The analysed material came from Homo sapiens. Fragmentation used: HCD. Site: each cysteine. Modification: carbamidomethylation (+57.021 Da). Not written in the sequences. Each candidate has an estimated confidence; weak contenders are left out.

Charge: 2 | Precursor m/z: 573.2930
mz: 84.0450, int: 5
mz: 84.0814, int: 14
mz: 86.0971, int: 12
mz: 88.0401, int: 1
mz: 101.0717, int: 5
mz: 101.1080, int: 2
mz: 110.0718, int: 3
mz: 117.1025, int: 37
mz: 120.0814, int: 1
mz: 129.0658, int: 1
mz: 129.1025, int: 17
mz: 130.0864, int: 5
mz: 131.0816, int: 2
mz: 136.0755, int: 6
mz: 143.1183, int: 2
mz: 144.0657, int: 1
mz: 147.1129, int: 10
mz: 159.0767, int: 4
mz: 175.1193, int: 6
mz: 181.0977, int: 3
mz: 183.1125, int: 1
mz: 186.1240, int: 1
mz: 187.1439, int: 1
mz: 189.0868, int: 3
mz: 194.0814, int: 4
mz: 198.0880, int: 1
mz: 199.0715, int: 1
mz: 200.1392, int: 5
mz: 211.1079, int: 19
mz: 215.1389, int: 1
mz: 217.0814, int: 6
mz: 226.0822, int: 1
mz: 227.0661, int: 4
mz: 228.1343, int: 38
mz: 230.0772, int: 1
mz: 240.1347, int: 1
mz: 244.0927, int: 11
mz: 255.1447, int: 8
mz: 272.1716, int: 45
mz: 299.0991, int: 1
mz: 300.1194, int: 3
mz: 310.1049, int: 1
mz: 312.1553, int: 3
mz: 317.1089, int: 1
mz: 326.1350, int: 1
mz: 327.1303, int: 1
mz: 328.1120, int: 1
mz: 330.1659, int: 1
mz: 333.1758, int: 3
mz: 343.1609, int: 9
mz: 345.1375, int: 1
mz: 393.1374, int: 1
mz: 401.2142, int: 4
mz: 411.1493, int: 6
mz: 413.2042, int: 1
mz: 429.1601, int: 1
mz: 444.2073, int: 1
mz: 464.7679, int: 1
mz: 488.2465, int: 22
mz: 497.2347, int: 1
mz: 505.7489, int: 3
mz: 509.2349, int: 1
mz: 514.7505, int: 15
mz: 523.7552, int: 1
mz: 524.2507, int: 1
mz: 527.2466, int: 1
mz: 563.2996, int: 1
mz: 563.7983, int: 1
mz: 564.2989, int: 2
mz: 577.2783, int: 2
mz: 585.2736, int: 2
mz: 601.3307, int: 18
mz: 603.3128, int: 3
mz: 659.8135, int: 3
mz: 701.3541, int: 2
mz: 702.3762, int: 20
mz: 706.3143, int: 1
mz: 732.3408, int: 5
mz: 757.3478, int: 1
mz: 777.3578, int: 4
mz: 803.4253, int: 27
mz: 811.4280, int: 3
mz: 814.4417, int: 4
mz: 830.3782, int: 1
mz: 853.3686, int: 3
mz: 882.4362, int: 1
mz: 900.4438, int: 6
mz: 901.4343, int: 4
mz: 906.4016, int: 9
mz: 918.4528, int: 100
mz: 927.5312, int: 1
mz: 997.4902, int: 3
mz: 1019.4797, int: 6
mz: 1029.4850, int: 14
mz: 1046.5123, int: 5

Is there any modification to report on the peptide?
The answer is no.

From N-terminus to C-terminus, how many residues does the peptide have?
The peptide is 10 residues long.

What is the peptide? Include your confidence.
{"VQDTTLSEPR": "confident"}

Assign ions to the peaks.
* 175.1193 = y1
* 272.1716 = y2
* 401.2142 = y3
* 488.2465 = y4
* 601.3307 = y5
* 702.3762 = y6
* 803.4253 = y7
* 918.4528 = y8
* 1046.5123 = y9
* 523.7552 = y9^2
* 228.1343 = b2
* 343.1609 = b3
* 444.2073 = b4
* 255.1447 = y2-NH3
* 900.4438 = y8-H2O
* 901.4343 = y8-NH3
* 1029.4850 = y9-NH3
* 514.7505 = y9-H2O^2
* 211.1079 = b2-NH3
* 326.1350 = b3-NH3
* 527.2466 = b5-H2O
* 200.1392 = a2
* 187.1439 = int. TL-CO
* 189.0868 = int. DT-CO
* 199.0715 = int. DT-H2O
* 215.1389 = int. TL
* 217.0814 = int. DT
* 244.0927 = int. QD
* 312.1553 = int. LSE-H2O
* 327.1303 = int. QDT-H2O
* 330.1659 = int. LSE
* 345.1375 = int. QDT
* 84.0450 = imm E-H2O
* 86.0971 = imm L/I
* 88.0401 = imm D
* 101.0717 = imm Q

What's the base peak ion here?
The ion y8 gives the peak at m/z 918.4528; it corresponds to the last 8 residues (DTTLSEPR), charge 1+.

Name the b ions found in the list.
b2, b3 and b4.

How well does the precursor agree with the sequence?
Expected m/z 573.2935; deviation -0.8 ppm.